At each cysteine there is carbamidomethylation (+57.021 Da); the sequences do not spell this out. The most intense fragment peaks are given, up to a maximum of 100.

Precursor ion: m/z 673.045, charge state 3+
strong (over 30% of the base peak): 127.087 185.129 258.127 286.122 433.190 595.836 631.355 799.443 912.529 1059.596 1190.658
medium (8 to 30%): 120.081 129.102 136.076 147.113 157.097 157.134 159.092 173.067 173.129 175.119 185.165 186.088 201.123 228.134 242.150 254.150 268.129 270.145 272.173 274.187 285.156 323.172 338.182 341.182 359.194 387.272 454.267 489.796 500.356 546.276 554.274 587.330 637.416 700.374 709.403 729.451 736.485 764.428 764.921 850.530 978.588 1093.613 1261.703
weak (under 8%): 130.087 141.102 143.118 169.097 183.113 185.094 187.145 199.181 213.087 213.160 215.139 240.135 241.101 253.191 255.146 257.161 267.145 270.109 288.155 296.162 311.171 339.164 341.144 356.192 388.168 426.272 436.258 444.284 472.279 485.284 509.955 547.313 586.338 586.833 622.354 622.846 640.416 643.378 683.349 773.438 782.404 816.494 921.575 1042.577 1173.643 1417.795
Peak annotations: 175.119 (y1 +R), 274.187 (y2 +V), 387.272 (y3 +I), 500.356 (y4 +L), 637.416 (y5 +H), 736.485 (y6 +V), 850.530 (y7 +N), 978.588 (y9 +GA), 489.796 (y9^2+), 1093.613 (y10 +D), 547.313 (y10^2+), 1190.658 (y11 +P), 595.836 (y11^2+), 1261.703 (y12 +A), 631.355 (y12^2+), 1417.795 (y14 +GV), 709.403 (y14^2+), 773.438 (y15^2+ +Q), 185.129 (b2 +AL), 359.194 (b4 +SS), 472.279 (b5 +I), 257.161 (y2-17), 1173.643 (y11-17), 586.833 (y11-18^2+), 587.330 (y11-17^2+), 622.354 (y12-18^2+), 622.846 (y12-17^2+), 764.428 (y15-18^2+), 764.921 (y15-17^2+), 254.150 (b3-18), 341.182 (b4-18), 454.267 (b5-18), 157.134 (a2), 444.284 (a5), 228.134 (int. GVA), 270.109 (int. PDG), 270.145 (int. LSS-18), 285.156 (int. QGV), 288.155 (int. LSS), 341.144 (int. APDG), 356.192 (int. QGVA)
Peptide call: ALSSIQGVAPDGANVHLIVR (very strong, 99%)
Mods: none; Molecular formula: C88H149N27O27; Calculated monoisotopic mass: 2016.1116 Da; Share of listed intensity explained: 44%; From protein: Fanconi anemia core complex-associated protein 100 (FAAP100, Q0VG06); Residues: 750-769; Organism: Homo sapiens; Stretches of unproven order: A1-L2, G7-V8, G12-A13

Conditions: The sample analysed here came from Homo sapiens. Sample details: run type: fraction series; strain: HEK293; material: cells; dose: 250 µg peptide; fraction: 06. Digest: trypsin. Dissociation method: HCD.